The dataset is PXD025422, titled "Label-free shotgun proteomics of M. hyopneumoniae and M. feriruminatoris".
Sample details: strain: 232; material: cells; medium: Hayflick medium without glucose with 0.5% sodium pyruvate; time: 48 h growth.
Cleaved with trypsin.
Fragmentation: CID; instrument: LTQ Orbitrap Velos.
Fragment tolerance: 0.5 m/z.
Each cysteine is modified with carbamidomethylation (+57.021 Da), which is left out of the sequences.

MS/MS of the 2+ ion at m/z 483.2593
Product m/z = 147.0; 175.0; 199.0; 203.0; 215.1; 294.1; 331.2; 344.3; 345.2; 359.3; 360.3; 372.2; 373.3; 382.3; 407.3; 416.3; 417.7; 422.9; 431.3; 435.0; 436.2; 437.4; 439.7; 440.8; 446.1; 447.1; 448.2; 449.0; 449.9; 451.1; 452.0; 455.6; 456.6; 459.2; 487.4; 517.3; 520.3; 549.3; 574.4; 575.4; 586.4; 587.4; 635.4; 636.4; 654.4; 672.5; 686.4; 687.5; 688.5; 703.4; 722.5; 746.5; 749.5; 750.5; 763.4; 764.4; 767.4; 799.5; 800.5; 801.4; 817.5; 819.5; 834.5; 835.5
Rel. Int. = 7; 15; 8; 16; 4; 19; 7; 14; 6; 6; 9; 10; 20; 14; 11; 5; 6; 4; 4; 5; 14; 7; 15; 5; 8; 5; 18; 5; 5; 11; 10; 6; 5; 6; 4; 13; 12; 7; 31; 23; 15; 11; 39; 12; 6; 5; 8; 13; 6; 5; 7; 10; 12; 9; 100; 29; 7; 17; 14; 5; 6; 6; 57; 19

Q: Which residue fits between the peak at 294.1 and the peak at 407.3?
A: A difference of 113.2 is observed; it matches leucine or isoleucine (L/I), residue mass 113.1.

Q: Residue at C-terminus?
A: It is lysine (K).

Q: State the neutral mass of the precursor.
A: 964.504 Da, found by subtracting 1.00728 from the m/z and multiplying the difference by 2.

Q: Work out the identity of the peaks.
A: 147.0: y1; 175.0: a2; 203.0: b2; 294.1: y2; 331.2: b3; 382.3: y6²⁺; 407.3: y3; 446.1: b4; 520.3: y4; 635.4: y5; 636.4: y5+i; 654.4: b6-H2O; 763.4: y6; 764.4: y6+i; 817.5: y7-NH3; 819.5: b7; 834.5: y7; 835.5: y7+i

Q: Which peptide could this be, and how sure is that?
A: MAQDLLFK
Posterior probability: 99%
Alternatives: n/a

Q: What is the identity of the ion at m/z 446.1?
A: Ion b4 is the peak at m/z 446.1: the first 4 residues (MAQD), charge 1+.

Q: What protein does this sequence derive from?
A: Uncharacterized protein (mhp539, Q600B7, Mesomycoplasma hyopneumoniae), residues 352 to 359.

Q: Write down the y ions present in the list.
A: y1, y2, y3, y4, y5, y6 and y7.

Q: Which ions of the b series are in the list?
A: b2, b3, b4 and b7.